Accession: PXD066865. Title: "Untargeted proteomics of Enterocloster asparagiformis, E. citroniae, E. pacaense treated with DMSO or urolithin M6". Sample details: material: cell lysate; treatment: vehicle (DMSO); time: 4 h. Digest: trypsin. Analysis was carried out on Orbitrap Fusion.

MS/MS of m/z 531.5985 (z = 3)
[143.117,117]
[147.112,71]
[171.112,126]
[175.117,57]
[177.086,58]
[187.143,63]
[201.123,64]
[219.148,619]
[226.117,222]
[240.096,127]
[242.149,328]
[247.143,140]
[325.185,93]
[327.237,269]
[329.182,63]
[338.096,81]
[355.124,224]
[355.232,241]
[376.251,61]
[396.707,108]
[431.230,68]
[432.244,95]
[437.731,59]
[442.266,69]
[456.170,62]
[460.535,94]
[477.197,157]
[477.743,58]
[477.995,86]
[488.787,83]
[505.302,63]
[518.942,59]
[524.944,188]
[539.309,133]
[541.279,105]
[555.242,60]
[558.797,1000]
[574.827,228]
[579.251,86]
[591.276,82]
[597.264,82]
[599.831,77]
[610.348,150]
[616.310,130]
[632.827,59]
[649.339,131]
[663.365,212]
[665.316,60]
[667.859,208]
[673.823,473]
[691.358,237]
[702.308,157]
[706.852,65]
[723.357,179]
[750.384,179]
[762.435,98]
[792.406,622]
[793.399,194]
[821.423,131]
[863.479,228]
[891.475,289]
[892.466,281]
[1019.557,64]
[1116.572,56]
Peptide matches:
1) FVDDPQVTGEETKK (very high, 99%)
Formula: C69H109N17O26
Theoretical neutral mass: 1591.7730 Da
Error: +0.4 ppm
Matched intensity: 48%
Bonds covered: 10 of 13
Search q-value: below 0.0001
From protein: Phosphoglycerate kinase (pgk, C0CYP0)
Residues: 92-105
Protein's organism: [Clostridium] asparagiforme
Residues the ladder does not order: P5-Q6, G9-E10, T12-K13
Assignments: 147.112 [y1], 201.123 [internal VT], 219.148 [a2], 226.117 [internal PQ], 247.143 [b2], 325.185 [internal PQV], 329.182 [internal QVT], 376.251 [y3], 396.707 [y7++], 437.731 [y8-NH3++], 456.170 [internal DDPQ], 477.197 [b4], 505.302 [y4], 558.797 [y10++], 616.310 [y11++], 665.316 [y12-NH3++], 673.823 [y12++], 691.358 [y6], 702.308 [b6], 723.357 [y13++], 792.406 [y7], 891.475 [y8]